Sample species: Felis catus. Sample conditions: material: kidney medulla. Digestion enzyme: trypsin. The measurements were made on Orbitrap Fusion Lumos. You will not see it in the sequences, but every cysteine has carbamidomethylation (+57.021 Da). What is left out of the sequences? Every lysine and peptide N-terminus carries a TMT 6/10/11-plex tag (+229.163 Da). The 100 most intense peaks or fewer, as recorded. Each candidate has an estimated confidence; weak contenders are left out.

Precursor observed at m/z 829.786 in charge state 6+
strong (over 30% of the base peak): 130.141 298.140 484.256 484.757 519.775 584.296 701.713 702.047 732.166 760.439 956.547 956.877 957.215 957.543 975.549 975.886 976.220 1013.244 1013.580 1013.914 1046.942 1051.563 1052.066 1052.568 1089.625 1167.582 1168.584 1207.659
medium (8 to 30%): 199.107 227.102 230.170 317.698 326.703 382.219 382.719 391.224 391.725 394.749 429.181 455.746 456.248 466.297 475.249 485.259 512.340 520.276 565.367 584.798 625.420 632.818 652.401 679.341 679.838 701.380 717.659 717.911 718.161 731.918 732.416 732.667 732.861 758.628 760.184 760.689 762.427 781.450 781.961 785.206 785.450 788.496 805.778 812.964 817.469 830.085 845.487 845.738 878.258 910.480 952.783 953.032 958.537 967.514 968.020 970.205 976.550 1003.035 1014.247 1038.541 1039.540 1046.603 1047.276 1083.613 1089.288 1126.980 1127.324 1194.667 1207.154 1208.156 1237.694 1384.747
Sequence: VHVSEEGAEPEAMLQVLGPKPTLPAGAEDTAKEDAANRK picked at isotope +1
Chance of being right: 0.55
Competing matches: VHVSEEGAEPEAMLEVLGPKPALPAGTEDTAKEDAANRK [0.35]
Different peptides fit this precursor.
Ion assignments (top candidate): y22+++ isotope = 975.886, y16++ isotope = 1052.066, b7++ = 484.256, y23+++ isotope = 1013.580, y23+++ 2nd isotope = 1013.914, y22+++ 2nd isotope = 976.220, reporter = 130.141, y21+++ isotope = 956.877, y16++ = 1051.563, b9+ = 1167.582, b9++ = 584.296, int AEP = 298.140, y19++ isotope = 1207.659, y22+++ = 975.549, b7++ isotope = 484.757, b8++ = 519.775, y21+++ = 956.547, y23+++ = 1013.244, y16++ 2nd isotope = 1052.568, y16+++ isotope = 701.713, b9+ isotope = 1168.584, y21+++ 2nd isotope = 957.215, y21+++ 3rd isotope = 957.543, y16+++ 2nd isotope = 702.047, y16+++ = 701.380, b2+ = 466.297, b5+ = 781.450, y22+++ 3rd isotope = 976.550, b3+ = 565.367, b5++ = 391.224, y19++ 2nd isotope = 1208.156, b9++ isotope = 584.798, b8+ = 1038.541, b6++ = 455.746, b8++ isotope = 520.276, b6+ = 910.480, y19++ = 1207.154, intact tag = 230.170, b7++ 2nd isotope = 485.259, y5++ = 394.749, b4++ = 326.703, y23+++ 3rd isotope = 1014.247, int GPK = 512.340, b7-H2O++ = 475.249, b5++ isotope = 391.725, b4+ = 652.401, y5+ = 788.496, b6++ isotope = 456.248, b5-H2O++ isotope = 382.719, b5-H2O++ = 382.219, b12++ = 732.861, b4-H2O++ = 317.698, b10++ = 632.818, b7+ = 967.514, b8+ isotope = 1039.540, y15++ = 1003.035, int LGPK = 625.420, int PEAM = 429.181